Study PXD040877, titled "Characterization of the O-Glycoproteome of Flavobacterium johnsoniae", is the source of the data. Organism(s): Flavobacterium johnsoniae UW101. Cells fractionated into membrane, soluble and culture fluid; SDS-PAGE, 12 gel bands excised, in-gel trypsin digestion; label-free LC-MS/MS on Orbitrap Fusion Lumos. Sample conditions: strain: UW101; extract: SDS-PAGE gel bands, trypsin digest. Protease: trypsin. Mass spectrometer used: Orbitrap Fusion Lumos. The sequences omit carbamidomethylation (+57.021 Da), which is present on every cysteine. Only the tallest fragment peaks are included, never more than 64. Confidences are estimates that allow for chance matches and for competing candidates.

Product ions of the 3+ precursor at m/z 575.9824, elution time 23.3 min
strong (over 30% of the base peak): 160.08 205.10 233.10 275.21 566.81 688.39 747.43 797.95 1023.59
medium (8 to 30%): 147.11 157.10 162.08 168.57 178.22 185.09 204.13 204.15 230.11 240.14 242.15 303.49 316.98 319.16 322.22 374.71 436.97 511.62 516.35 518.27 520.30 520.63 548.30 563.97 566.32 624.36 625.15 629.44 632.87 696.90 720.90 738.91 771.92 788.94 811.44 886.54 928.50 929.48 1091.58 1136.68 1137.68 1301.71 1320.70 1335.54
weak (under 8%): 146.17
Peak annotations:
* 147.11 = y1
* 205.10 = a2
* 230.11 = int TQ
* 233.10 = b2
* 242.15 = int QL
* 275.21 = y2
* 516.35 = y4
* 624.36 = y10-NH3^2
* 629.44 = y5
* 632.87 = y10^2
* 688.39 = y11-NH3^2
* 696.90 = y11^2
* 738.91 = y12-NH3^2
* 747.43 = y12^2
* 788.94 = y13-H2O^2
* 797.95 = y13^2
* 886.54 = y7
* 1023.59 = y8
* 1136.68 = y9
Candidate: MTTQQLHEQILQKK
Confidence: 99%
Formula: C74H128N22O23S | Intensity explained: 55% | Protein: Orotidine 5'-phosphate decarboxylase (pyrF, A5FHG4) | Protein positions: 1-14 | Taxon: Flavobacterium johnsoniae | Observed mass: 1724.925 Da | Order not fixed by the main ion series: E8-Q9, L11-Q12